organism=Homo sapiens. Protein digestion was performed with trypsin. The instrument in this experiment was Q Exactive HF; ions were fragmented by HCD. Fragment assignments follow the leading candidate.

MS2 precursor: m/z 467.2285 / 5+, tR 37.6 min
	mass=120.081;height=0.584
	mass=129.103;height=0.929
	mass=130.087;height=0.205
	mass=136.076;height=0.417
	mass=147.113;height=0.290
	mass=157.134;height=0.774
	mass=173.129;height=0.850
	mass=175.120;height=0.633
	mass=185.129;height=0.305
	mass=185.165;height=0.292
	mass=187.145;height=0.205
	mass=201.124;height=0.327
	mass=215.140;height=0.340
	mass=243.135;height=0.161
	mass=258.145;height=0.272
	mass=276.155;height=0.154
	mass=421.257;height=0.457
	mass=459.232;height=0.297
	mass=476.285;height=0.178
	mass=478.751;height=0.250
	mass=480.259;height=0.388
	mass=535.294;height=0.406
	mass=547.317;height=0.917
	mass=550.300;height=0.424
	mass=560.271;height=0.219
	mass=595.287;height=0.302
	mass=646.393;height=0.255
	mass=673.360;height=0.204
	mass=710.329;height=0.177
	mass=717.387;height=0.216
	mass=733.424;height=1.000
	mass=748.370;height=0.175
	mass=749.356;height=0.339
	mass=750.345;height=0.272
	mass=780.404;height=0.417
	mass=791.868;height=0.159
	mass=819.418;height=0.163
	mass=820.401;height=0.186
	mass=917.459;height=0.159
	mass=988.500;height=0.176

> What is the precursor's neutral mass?
2331.106 Da; that is (m/z − 1.00728) times 5.

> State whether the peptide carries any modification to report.
No, nothing to report.

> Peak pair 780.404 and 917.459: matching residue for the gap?
The difference is 137.055, which corresponds to histidine (H), residue mass 137.059.

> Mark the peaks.
y(1) +R (175.120) | y(4) +FAS (480.259) | y(5) +D (595.287) | y(7) +GK (780.404) | y(8) +H (917.459) | y(8)++ (459.232) | y(9) +A (988.500) | y(10)++ +M (560.271) | y(12)++ +YH (710.329) | y(13)++ +Y (791.868) | b(2) +AL (185.129) | a(2) (157.134) | immonium F (120.081) | immonium Y (136.076)

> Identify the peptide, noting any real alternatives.
ALLNNSHYYHMAHGKDFASR
Assignment confidence: 0.99
Could also be: none in contention

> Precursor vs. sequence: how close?
Taking 467.2266 as the calculated m/z, the error equals +4.0 ppm.

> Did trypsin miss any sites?
1 found, after K15.

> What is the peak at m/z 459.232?
m/z 459.232 is due to y(8)++, that is, the last 8 residues (HGKDFASR), charge 2+.

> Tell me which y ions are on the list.
y1, y4, y5, y7, y8, y9, y10, y12 and y13.